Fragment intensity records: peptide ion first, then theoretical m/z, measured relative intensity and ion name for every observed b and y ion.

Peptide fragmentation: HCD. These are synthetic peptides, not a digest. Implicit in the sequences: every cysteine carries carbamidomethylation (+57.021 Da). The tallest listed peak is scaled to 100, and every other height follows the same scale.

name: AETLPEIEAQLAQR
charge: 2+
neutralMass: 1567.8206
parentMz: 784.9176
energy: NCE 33
mz: [175.119, 201.087, 302.135, 303.178, 374.215, 415.219, 487.299, 577.812, 615.357, 686.394, 815.437, 928.521, 1057.564, 1154.616, 1267.700, 1368.748]
intensity: [7.8, 22.5, 31.3, 2.7, 4.4, 1.5, 4.9, 10.8, 4.5, 13.0, 15.0, 17.3, 9.2, 100.0, 3.1, 2.2]
ann: ["y1", "b2", "b3", "y2", "y3", "b4", "y4", "y10++", "y5", "y6", "y7", "y8", "y9", "y10", "y11", "y12"]

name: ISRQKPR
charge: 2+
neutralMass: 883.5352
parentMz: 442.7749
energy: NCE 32
mz: [175.119, 201.123, 272.172, 342.717, 355.719, 357.224, 386.233, 400.267, 528.325, 613.378, 710.431]
intensity: [100.0, 19.9, 27.4, 10.2, 9.0, 32.0, 25.9, 12.7, 38.3, 29.2, 13.9]
ann: ["y1", "b2", "y2", "y5++", "b6++", "b3", "y6++", "y3", "y4", "b5", "b6"]

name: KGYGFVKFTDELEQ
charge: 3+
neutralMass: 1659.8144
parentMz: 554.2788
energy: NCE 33
mz: [136.074, 147.076, 186.124, 276.119, 349.187, 389.203, 406.208, 464.258, 514.782, 553.277, 554.780, 572.295, 628.314, 636.817, 652.345, 693.359, 757.880, 780.440, 927.509, 1028.556, 1143.583, 1272.626]
intensity: [2.4, 100.0, 2.6, 5.5, 4.2, 0.7, 2.4, 1.3, 4.4, 7.6, 1.0, 10.5, 3.5, 9.9, 16.6, 6.2, 3.3, 4.3, 1.7, 1.5, 1.1, 0.3]
ann: ["Y immonium", "y1", "b2", "y2", "b3", "y3", "b4", "b8++", "b9++", "b5", "y9++", "b10++", "y10++", "b11++", "b6", "b12++", "b13++", "b7", "b8", "b9", "b10", "b11"]

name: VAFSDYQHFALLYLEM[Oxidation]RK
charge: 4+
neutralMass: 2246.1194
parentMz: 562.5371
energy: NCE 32
mz: [147.113, 171.113, 225.628, 290.150, 346.692, 428.223, 450.249, 479.595, 484.765, 576.636, 576.826, 579.292, 614.978, 643.989, 650.360, 692.376, 693.012, 716.691, 718.890, 782.919, 855.439, 864.451, 921.964, 948.421, 965.480, 968.523, 1081.607, 1152.645, 1299.713]
intensity: [35.3, 100.0, 9.2, 9.3, 14.1, 40.6, 30.5, 5.9, 16.9, 18.4, 10.1, 53.1, 24.0, 98.6, 22.8, 66.4, 91.7, 19.3, 68.8, 19.3, 88.6, 46.3, 40.8, 9.4, 93.0, 21.0, 9.4, 14.5, 13.6]
ann: ["y1", "b2", "y3++", "y4++", "y5++", "y6++", "y3", "y11+++", "y7++", "y13+++", "y9++", "y4", "y14+++", "y15+++", "y10++", "y5", "y16+++", "y17+++", "y11++", "y12++", "y6", "y13++", "y14++", "b8", "y15++", "y7", "y8", "y9", "y10"]

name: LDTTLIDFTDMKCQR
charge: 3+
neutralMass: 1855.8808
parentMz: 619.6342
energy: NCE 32
mz: [175.119, 229.118, 296.155, 303.178, 330.166, 361.675, 419.189, 431.214, 463.208, 469.713, 543.247, 544.298, 591.303, 600.760, 657.302, 713.844, 722.344, 764.368, 814.892, 837.371, 872.406, 938.418, 1085.487, 1200.514, 1313.598, 1426.682]
intensity: [12.2, 67.8, 3.6, 13.8, 8.3, 13.4, 6.9, 13.0, 34.1, 13.0, 49.7, 5.8, 23.2, 63.8, 100.0, 59.5, 33.1, 29.5, 35.1, 30.9, 21.4, 42.1, 29.1, 65.6, 20.7, 3.5]
ann: ["y1", "b2", "y4++", "y2", "b3", "y5++", "y6++", "b4", "y3", "y7++", "y8++", "b5", "y4", "y9++", "y10++", "y11++", "y5", "y12++", "y13++", "y6", "y14++", "y7", "y8", "y9", "y10", "y11"]